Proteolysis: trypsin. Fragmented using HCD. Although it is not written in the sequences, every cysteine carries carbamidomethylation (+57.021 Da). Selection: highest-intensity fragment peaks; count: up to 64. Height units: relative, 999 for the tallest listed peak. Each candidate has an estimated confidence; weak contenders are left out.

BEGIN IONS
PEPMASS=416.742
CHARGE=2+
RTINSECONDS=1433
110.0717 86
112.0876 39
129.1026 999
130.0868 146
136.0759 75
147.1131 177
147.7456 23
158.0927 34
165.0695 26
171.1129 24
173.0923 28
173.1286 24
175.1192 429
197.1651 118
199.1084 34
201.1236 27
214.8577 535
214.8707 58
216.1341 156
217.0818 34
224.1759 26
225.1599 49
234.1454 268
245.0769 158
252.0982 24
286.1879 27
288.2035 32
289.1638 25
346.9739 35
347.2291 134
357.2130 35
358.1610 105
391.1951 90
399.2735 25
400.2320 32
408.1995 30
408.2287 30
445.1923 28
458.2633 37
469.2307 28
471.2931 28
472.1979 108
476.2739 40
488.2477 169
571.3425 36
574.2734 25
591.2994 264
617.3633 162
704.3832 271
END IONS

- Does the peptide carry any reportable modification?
  Modifications to report: none.

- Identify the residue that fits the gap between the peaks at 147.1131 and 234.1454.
  Measured gap 87.0323 versus residue mass 87.0320: a match to serine (S).

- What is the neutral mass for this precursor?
  831.469 Da, found by subtracting 1.00728 from the m/z and multiplying the difference by 2.

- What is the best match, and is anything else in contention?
  1. KIDELSK (confidence 99%)

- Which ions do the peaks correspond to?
  m/z 147.1131: y1
m/z 234.1454: y2
m/z 347.2291: y3
m/z 476.2739: y4
m/z 591.2994: y5
m/z 704.3832: y6
m/z 357.2130: b3
m/z 129.1026: y1-H2O
m/z 130.0868: y1-NH3
m/z 216.1341: y2-H2O
m/z 458.2633: y4-H2O
m/z 574.2734: y5-NH3
m/z 224.1759: b2-H2O
m/z 225.1599: b2-NH3
m/z 469.2307: b4-NH3
m/z 408.2287: parent-NH3²⁺
m/z 358.1610: int(IDE)
m/z 445.1923: int(DELS)